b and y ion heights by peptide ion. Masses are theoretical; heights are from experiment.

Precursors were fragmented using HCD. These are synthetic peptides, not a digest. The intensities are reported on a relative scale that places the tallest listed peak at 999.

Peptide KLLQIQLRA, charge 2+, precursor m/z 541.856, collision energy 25
242.186   252 (b2)
246.156   82 (y2)
355.270   173 (b3)
359.240   87 (y3)
364.724   14 (y6^2)
421.266   73 (y7^2)
477.808   59 (y8^2)
483.329   62 (b4)
487.299   246 (y4)
497.332   283 (b8^2)
596.413   111 (b5)
600.383   397 (y5)
724.472   32 (b6)
728.441   459 (y6)
837.556   40 (b7)
841.525   999 (y7)
954.609   573 (y8)

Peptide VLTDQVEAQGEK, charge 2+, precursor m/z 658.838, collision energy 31
147.113   376 (y1)
213.160   631 (b2)
314.207   122 (b3)
333.177   231 (y3)
461.235   261 (y4)
532.273   276 (y5)
557.293   201 (b5)
609.304   292 (y11^2)
661.315   596 (y6)
760.384   495 (y7)
785.404   188 (b7)
888.442   297 (y8)
1003.469   462 (y9)
1104.517   999 (y10)
1217.601   96 (y11)

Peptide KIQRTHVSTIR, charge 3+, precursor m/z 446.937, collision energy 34
175.119   999 (y1)
242.186   29 (b2)
288.203   93 (y2)
382.730   107 (b6^2)
389.251   67 (y3)
407.233   18 (y7^2)
432.264   41 (b7^2)
476.283   455 (y4)
485.283   81 (y8^2)
549.312   749 (y9^2)
575.351   220 (y5)
605.854   961 (y10^2)
813.458   61 (y7)

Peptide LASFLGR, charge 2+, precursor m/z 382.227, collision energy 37
175.119   483 (y1)
185.128   328 (b2)
232.140   268 (y2)
246.650   9 (y4^2)
272.160   22 (b3)
345.224   441 (y3)
419.229   14 (b4)
492.293   235 (y4)
579.325   999 (y5)
650.362   554 (y6)

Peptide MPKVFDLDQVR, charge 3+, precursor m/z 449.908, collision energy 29
175.119   209 (y1)
259.140   28 (y4^2)
274.187   184 (y2)
315.682   33 (y5^2)
357.195   44 (b3)
359.683   33 (b6^2)
402.246   673 (y3)
456.264   92 (b4)
517.273   999 (y4)
560.311   250 (y9^2)
603.332   59 (b5)
608.838   686 (y10^2)
630.357   490 (y5)
718.359   260 (b6)
745.384   272 (y6)
831.443   17 (b7)
892.452   588 (y7)
991.521   726 (y8)
1119.616   65 (y9)

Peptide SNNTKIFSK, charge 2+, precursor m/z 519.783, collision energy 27
147.113   674 (y1)
202.082   999 (b2)
234.145   852 (y2)
316.125   154 (b3)
381.213   907 (y3)
417.173   275 (b4)
419.245   703 (y7^2)
476.267   737 (y8^2)
494.297   657 (y4)
545.268   76 (b5)
622.392   489 (y5)
658.352   421 (b6)
723.440   679 (y6)
805.420   326 (b7)
837.483   959 (y7)
892.452   212 (b8)

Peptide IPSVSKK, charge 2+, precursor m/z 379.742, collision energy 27
147.113   880 (y1)
231.158   115 (y4^2)
298.176   398 (b3)
461.308   999 (y4)
612.372   248 (b6)
645.393   78 (y6)

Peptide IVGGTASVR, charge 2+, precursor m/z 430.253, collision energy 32
175.119   47 (y1)
213.160   97 (b2)
267.156   1 (y5^2)
270.181   6 (b3)
274.187   7 (y2)
327.203   1 (b4)
361.219   13 (y3)
373.711   3 (y8^2)
432.257   26 (y4)
533.304   19 (y5)
586.320   1 (b7)
590.326   50 (y6)
647.347   999 (y7)
685.388   1 (b8)
746.416   163 (y8)

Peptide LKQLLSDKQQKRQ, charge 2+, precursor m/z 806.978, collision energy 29
242.186   201 (b2)
303.178   127 (y2)
370.245   260 (b3)
431.272   101 (y3)
483.329   165 (b4)
559.331   136 (y4)
596.413   170 (b5)
622.359   130 (y10^2)
683.445   44 (b6)
686.389   615 (y11^2)
687.390   155 (y5)
733.944   202 (b12^2)
750.436   310 (y12^2)
798.472   999 (b7)
815.485   427 (y6)
926.567   37 (b8)
930.512   212 (y7)
1017.544   565 (y8)
1054.625   33 (b9)
1130.628   452 (y9)
1182.684   33 (b10)
1243.712   342 (y10)
1310.779   42 (b11)
1371.770   180 (y11)

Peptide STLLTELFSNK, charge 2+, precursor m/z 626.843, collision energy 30
147.113   103 (y1)
189.087   277 (b2)
261.156   76 (y2)
302.171   271 (b3)
348.188   228 (y3)
415.255   72 (b4)
495.256   229 (y4)
516.303   43 (b5)
532.803   44 (y9^2)
583.327   25 (y10^2)
608.340   206 (y5)
737.383   281 (y6)
838.430   999 (y7)
951.515   603 (y8)
1064.599   275 (y9)

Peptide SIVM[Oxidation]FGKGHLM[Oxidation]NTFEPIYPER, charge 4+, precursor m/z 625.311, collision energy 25
175.119   61 (y1)
201.111   37 (y3^2)
201.123   95 (b2)
282.642   146 (y4^2)
300.192   52 (b3)
304.162   19 (y2)
387.711   999 (y6^2)
401.214   658 (y3)
447.227   55 (b4)
449.890   15 (b12^3)
452.232   14 (y7^2)
483.572   133 (b13^3)
532.595   17 (b14^3)
554.936   30 (y13^3)
564.278   993 (y4)
575.609   26 (b15^3)
594.296   35 (b5)
607.960   20 (b16^3)
617.310   36 (b11^2)
651.317   9 (b6)
674.331   86 (b12^2)
677.362   171 (y5)
724.855   312 (b13^2)
732.360   13 (b19^3)
774.414   601 (y6)
798.389   223 (b14^2)
831.901   118 (y13^2)
862.910   776 (b15^2)
903.457   48 (y7)
911.437   51 (b16^2)
967.979   117 (b17^2)
973.492   9 (b9)
1050.526   9 (y8)
1086.576   9 (b10)
1149.556   13 (y19^2)
1233.612   7 (b11)

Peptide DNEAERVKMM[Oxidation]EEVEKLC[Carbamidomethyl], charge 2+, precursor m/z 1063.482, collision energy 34
179.048   437 (y1)
230.077   227 (b2)
292.133   311 (y2)
359.120   163 (b3)
420.228   528 (y3)
430.157   91 (b4)
549.270   268 (y4)
675.295   105 (b11^2)
715.301   248 (b6)
739.816   170 (b12^2)
777.381   81 (y6)
789.350   201 (b13^2)
814.369   331 (b7)
853.872   207 (b14^2)
917.919   387 (b15^2)
942.464   999 (b8)
974.461   372 (b16^2)
1478.625   244 (b12)
1577.693   139 (b13)
1706.736   86 (b14)